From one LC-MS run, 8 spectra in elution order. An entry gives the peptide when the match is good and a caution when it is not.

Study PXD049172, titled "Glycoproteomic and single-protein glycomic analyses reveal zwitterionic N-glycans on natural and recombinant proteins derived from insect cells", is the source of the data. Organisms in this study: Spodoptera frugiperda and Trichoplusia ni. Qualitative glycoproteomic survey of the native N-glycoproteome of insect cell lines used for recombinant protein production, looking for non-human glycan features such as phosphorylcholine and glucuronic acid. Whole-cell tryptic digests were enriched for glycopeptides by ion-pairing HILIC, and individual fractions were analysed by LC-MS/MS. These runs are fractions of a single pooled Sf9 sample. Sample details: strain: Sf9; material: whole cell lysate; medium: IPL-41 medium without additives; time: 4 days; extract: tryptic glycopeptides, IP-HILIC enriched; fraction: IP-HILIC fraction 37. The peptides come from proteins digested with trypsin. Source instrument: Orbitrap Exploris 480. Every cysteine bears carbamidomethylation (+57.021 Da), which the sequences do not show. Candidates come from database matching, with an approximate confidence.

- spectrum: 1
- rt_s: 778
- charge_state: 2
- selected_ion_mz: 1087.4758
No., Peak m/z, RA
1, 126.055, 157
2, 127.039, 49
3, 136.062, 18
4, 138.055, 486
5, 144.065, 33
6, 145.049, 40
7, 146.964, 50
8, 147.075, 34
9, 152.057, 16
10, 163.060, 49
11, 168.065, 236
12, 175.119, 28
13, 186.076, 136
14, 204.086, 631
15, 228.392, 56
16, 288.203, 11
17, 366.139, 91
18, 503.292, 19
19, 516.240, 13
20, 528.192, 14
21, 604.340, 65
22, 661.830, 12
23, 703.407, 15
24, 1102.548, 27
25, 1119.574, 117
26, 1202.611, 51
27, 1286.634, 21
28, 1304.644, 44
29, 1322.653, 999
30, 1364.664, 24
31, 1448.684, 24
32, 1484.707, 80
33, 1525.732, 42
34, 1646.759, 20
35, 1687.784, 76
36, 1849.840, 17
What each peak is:
  138.055 HexNAc fragment oxonium
  144.065 HexNAc fragment oxonium
  147.075 a2+
  168.065 HexNAc-2H2O oxonium
  175.119 y1+
  186.076 HexNAc-H2O oxonium
  204.086 HexNAc oxonium
  288.203 y2+
  366.139 HexHexNAc oxonium
  503.292 y4+
  516.240 b5+
  528.192 Hex2HexNAc oxonium
  604.340 y5+
  661.830 Y1++
  703.407 y6+
  1119.574 Y0+
  1322.653 Y1+
  1525.732 Y2+
  1687.784 Y3+
  1849.840 Y4+
Putative peptide: SSQN[Glycan:HexNAc2Hex4]VTSQLR (probable, 90%)
Modified residues: an N-glycan of composition HexNAc2Hex4 on N4; Explained intensity: 81%; Bonds covered: 5 of 9; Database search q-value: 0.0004; Residues the ladder does not order: S1-N4, S7-Q8

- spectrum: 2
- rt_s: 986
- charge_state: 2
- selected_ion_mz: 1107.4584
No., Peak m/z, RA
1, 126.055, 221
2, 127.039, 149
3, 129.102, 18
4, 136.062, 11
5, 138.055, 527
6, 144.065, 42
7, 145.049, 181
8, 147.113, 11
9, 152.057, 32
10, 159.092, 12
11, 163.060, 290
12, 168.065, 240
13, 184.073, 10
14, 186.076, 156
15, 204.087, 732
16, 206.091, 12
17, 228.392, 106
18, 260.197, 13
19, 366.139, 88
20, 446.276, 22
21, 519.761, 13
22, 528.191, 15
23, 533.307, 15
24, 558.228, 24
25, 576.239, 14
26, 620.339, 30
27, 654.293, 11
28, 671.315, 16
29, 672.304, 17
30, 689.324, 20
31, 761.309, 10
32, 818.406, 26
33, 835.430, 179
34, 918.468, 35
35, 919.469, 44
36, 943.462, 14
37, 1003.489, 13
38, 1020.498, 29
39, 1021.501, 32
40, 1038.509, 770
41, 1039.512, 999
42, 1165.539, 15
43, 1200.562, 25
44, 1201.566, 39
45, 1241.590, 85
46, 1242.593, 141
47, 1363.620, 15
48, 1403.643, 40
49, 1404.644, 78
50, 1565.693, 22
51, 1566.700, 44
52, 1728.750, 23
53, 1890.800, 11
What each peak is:
  129.102 y1-H2O+
  138.055 HexNAc fragment oxonium
  144.065 HexNAc fragment oxonium
  147.113 y1+
  159.092 W immonium
  168.065 HexNAc-2H2O oxonium
  186.076 HexNAc-H2O oxonium
  204.087 HexNAc oxonium
  260.197 y2+
  366.139 HexHexNAc oxonium
  446.276 y3+
  519.761 Y1++
  528.191 Hex2HexNAc oxonium
  533.307 y4+
  558.228 b5-H2O+
  576.239 b5+
  620.339 y5+
  671.315 b6-H2O+
  672.304 b6-NH3+
  689.324 b6+
  835.430 Y0+
  1038.509 Y1+
  1039.512 Y1+ isotope
  1241.590 Y2+
  1403.643 Y3+
  1565.693 Y4+
Putative peptide: TN[Glycan:HexNAc2Hex6]SSWLK (probable, 90%)
Modified residues: an N-glycan of composition HexNAc2Hex6 on N2; Explained intensity: 72%; Bonds covered: 5 of 6; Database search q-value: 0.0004; Residues the ladder does not order: T1-N2

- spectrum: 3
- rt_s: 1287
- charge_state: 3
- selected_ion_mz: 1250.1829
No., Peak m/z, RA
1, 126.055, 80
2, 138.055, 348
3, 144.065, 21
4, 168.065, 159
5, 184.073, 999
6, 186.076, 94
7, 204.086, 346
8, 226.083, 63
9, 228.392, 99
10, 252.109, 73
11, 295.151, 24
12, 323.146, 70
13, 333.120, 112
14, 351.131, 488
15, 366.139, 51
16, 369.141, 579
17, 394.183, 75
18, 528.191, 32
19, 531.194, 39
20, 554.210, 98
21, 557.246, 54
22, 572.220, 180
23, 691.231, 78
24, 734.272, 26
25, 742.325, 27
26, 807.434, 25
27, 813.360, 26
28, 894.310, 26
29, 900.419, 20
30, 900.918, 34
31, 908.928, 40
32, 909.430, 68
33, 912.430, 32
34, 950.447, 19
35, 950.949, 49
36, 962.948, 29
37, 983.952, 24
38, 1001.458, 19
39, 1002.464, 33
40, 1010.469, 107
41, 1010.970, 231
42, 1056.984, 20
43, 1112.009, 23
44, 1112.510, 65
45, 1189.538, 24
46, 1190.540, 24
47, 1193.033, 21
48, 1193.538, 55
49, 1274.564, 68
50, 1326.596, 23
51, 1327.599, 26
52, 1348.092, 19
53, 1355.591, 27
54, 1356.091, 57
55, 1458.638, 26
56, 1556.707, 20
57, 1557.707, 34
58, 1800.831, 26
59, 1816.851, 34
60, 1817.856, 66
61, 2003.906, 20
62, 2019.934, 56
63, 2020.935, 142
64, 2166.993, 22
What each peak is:
  138.055 HexNAc fragment oxonium
  144.065 HexNAc fragment oxonium
  168.065 HexNAc-2H2O oxonium
  186.076 HexNAc-H2O oxonium
  204.086 HexNAc oxonium
  252.109 b3+
  295.151 a4+
  323.146 b4+
  366.139 HexHexNAc oxonium
  394.183 b5+
  528.191 Hex2HexNAc oxonium
  557.246 b6+
  742.325 b8+
  813.360 b9+
  908.928 Y0++
  909.430 Y0++ isotope
  912.430 b10+
  1010.469 Y1++
  1010.970 Y1++ isotope
  1112.009 Y2++
  1189.538 b12+
  1190.540 b12+ isotope
  1193.033 Y3++
  1193.538 Y3++ isotope
  1326.596 b13+
  1327.599 b13+ isotope
  1556.707 b15+
  1557.707 b15+ isotope
  1816.851 Y0+
  1817.856 Y0+ isotope
  2019.934 Y1+
Putative peptide: GGHAAYGQAVNYHMVNK with an N-glycan of about 1931 Da, composition not settled, taking the precursor as the M+1 isotope peak (probable, 90%)

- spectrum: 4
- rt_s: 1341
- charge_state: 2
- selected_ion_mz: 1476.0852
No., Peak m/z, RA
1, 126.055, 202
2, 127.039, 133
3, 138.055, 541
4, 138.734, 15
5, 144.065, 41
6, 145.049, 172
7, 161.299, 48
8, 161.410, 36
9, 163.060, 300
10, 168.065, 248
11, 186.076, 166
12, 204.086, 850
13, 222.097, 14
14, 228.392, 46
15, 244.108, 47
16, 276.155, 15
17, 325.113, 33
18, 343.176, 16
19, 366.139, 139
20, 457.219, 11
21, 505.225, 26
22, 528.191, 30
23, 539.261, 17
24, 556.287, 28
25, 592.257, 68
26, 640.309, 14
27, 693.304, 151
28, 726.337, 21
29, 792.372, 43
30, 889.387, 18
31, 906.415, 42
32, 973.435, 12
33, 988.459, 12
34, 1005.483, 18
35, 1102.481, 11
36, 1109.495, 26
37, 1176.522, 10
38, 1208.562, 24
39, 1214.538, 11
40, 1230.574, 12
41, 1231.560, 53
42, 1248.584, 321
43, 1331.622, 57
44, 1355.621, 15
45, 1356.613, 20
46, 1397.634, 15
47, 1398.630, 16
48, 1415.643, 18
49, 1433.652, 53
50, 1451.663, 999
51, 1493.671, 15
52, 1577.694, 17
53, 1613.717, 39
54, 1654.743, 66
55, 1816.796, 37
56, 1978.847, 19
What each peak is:
  138.055 HexNAc fragment oxonium
  144.065 HexNAc fragment oxonium
  168.065 HexNAc-2H2O oxonium
  186.076 HexNAc-H2O oxonium
  204.086 HexNAc oxonium
  244.108 b2+
  276.155 y2+
  343.176 b3+
  366.139 HexHexNAc oxonium
  457.219 b4+
  505.225 y4+
  528.191 Hex2HexNAc oxonium
  539.261 b5-NH3+
  556.287 b5+
  592.257 y5+
  640.309 b6-NH3+
  693.304 y6+
  726.337 Y1++
  792.372 y7+
  889.387 y8-NH3+
  906.415 y8+
  973.435 b9+
  988.459 y9-NH3+
  1005.483 y9+
  1102.481 b10+
  1248.584 Y0+
  1451.663 Y1+
  1654.743 Y2+
  1816.796 Y3+
  1978.847 Y4+
Putative peptide: GWVN[Glycan:HexNAc2Hex8]VTSNDEK (probable, 90%)
Modified residues: an N-glycan of composition HexNAc2Hex8 on N4; Explained intensity: 74%; Bonds covered: 8 of 10; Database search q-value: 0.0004; Residues the ladder does not order: G1-W2, N8-D9

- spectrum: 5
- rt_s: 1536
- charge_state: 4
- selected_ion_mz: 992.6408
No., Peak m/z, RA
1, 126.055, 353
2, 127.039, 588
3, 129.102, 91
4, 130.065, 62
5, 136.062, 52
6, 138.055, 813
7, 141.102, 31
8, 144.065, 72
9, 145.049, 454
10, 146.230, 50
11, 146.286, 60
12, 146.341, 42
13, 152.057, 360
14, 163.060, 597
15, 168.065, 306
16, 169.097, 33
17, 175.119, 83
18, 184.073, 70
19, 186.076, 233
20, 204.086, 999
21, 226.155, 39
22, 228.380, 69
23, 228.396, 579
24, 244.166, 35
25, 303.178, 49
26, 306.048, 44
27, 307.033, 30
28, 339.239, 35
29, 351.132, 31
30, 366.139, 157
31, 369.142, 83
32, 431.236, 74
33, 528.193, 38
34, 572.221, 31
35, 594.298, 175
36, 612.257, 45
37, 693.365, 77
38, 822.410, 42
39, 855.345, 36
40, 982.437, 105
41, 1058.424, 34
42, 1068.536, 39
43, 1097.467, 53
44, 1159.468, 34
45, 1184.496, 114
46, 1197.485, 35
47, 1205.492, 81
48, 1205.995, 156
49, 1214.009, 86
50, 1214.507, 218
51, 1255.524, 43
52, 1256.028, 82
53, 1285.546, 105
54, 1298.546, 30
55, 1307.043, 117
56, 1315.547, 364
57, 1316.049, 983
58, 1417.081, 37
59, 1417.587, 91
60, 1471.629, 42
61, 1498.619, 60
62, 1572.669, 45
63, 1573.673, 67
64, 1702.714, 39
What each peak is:
  138.055 HexNAc fragment oxonium
  144.065 HexNAc fragment oxonium
  168.065 HexNAc-2H2O oxonium
  175.119 y1+
  186.076 HexNAc-H2O oxonium
  204.086 HexNAc oxonium
  303.178 y2+
  366.139 HexHexNAc oxonium
  431.236 y3+
  528.193 Hex2HexNAc oxonium
  594.298 y4+
  612.257 b5+
  693.365 y5+
  822.410 y6+
  855.345 b7+
  982.437 y7+
  1097.467 y8+
  1184.496 y9+
  1214.009 Y0++
  1214.507 Y0++ isotope
  1285.546 y10+
  1315.547 Y1++
  1316.049 Y1++ isotope
  1417.081 Y2++
  1417.587 Y2++ isotope
  1471.629 y11+
  1572.669 y12+
  1573.673 y12+ isotope
Putative peptide: VCTNHN[Glycan:HexNAc2Hex7]ETWTSDCEVYQQR (probable, 90%)
Modified residues: an N-glycan of composition HexNAc2Hex7 on N6; Explained intensity: 55%; Bonds covered: 13 of 18; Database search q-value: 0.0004; Residues the ladder does not order: V1-H5, N6-E7

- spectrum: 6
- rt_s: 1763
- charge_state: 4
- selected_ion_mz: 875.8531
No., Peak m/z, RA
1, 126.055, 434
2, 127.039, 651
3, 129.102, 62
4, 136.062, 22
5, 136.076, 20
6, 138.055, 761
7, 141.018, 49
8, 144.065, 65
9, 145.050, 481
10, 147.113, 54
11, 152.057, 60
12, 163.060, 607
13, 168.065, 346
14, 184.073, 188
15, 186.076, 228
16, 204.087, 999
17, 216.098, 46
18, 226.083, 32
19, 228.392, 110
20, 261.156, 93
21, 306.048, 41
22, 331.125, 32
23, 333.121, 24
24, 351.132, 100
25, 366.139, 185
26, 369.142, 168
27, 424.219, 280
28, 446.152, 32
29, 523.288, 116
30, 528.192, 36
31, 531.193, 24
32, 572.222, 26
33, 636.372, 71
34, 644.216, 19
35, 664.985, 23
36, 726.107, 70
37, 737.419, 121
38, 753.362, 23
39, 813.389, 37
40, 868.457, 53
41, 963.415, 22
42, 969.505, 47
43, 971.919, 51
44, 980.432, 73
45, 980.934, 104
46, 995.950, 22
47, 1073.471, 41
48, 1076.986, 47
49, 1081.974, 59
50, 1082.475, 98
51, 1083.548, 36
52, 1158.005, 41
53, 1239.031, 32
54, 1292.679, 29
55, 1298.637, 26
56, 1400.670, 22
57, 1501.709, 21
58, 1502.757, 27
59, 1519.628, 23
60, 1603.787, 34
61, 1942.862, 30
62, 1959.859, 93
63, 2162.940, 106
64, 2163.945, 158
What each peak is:
  129.102 y1-H2O+
  136.076 Y immonium
  138.055 HexNAc fragment oxonium
  144.065 HexNAc fragment oxonium
  147.113 y1+
  168.065 HexNAc-2H2O oxonium
  186.076 HexNAc-H2O oxonium
  204.087 HexNAc oxonium
  216.098 b2+
  261.156 y2+
  331.125 b3+
  366.139 HexHexNAc oxonium
  424.219 y3+
  446.152 b4+
  523.288 y4+
  528.192 Hex2HexNAc oxonium
  636.372 y5+
  644.216 b6-H2O+
  737.419 y6+
  868.457 y7+
  969.505 y8+
  980.432 Y0++
  980.934 Y0++ isotope
  1081.974 Y1++
  1082.475 Y1++ isotope
  1083.548 y9+
  1298.637 y11+
  1519.628 b14-NH3+
  1959.859 Y0+
  2162.940 Y1+
  2163.945 Y1+ isotope
Putative peptide: TNDDSETN[Glycan:HexNAc2Hex7]NTMTLVYNK (probable, 90%)
Modified residues: an N-glycan of composition HexNAc2Hex7 on N8; Explained intensity: 55%; Bonds covered: 13 of 16; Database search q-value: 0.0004; Residues the ladder does not order: T1-N2, S5-E6, T7-N8

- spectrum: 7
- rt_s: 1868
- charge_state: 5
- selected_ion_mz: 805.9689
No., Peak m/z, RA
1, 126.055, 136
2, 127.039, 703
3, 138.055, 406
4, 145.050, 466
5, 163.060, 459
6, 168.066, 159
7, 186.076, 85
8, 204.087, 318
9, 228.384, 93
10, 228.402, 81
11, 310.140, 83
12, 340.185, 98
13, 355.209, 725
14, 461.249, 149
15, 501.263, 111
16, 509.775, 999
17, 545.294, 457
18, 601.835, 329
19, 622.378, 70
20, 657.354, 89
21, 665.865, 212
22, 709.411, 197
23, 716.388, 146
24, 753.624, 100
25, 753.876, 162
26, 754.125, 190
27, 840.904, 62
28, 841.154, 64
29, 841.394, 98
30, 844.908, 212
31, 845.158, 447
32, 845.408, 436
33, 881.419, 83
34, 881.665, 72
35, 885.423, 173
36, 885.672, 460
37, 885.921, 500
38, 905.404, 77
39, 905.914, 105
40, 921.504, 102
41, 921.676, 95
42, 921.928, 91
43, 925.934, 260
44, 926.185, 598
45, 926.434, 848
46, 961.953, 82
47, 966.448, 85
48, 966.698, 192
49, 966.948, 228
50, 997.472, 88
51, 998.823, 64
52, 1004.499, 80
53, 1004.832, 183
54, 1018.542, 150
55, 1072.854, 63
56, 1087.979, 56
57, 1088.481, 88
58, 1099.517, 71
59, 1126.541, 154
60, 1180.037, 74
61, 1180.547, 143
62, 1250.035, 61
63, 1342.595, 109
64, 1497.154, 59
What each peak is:
  138.055 HexNAc fragment oxonium
  168.066 HexNAc-2H2O oxonium
  186.076 HexNAc-H2O oxonium
  204.087 HexNAc oxonium
  310.140 int(PPD)
  340.185 y9+++
  355.209 y6++
  461.249 y8++
  501.263 y9-NH3++
  509.775 y9++
  545.294 y10++
  601.835 y11++
  622.378 y5+
  657.354 y12-NH3++
  665.865 y12++
  709.411 y6+
  716.388 y13++
  753.624 Y1++++
  753.876 Y1++++ isotope
  754.125 Y1++++ 2nd isotope
  844.908 Y3++++
  845.158 Y3++++ isotope
  845.408 Y3++++ 2nd isotope
  885.423 Y4++++
  885.672 Y4++++ isotope
  885.921 Y4++++ 2nd isotope
  925.934 Y5++++
  926.185 Y5++++ isotope
  926.434 Y5++++ 2nd isotope
  1004.499 Y1+++
  1004.832 Y1+++ isotope
  1018.542 y9+
Putative peptide: RRGEEN[Glycan:HexNAc2Hex5]VTFCQTQLAPPDSPPRPR with an M+1 precursor (probable, 90%)
Modified residues: an N-glycan of composition HexNAc2Hex5 on N6; Explained intensity: 68%; Bonds covered: 8 of 23; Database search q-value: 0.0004; Residues the ladder does not order: R1-Q11, P17-D18, P20-R24

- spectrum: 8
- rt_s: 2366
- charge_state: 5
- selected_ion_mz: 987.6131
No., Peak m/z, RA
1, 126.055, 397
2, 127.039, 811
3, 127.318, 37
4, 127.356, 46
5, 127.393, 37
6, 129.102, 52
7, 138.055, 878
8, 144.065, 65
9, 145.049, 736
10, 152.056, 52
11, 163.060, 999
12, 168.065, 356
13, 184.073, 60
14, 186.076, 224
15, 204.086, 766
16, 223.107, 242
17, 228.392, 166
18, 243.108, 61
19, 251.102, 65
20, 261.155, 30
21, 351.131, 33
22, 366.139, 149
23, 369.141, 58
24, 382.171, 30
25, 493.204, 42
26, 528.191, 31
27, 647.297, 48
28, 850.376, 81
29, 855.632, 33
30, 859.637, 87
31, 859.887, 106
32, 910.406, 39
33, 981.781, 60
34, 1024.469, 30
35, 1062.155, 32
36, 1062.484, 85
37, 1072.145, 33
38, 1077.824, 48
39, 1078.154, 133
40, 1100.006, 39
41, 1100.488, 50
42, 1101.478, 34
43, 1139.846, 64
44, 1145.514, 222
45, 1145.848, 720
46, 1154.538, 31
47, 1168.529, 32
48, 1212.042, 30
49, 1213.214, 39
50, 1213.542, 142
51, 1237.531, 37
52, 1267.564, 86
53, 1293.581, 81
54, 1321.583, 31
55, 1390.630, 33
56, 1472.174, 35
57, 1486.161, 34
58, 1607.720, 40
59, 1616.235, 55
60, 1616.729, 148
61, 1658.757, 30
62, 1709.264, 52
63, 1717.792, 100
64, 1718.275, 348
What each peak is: -
Putative peptide: not identified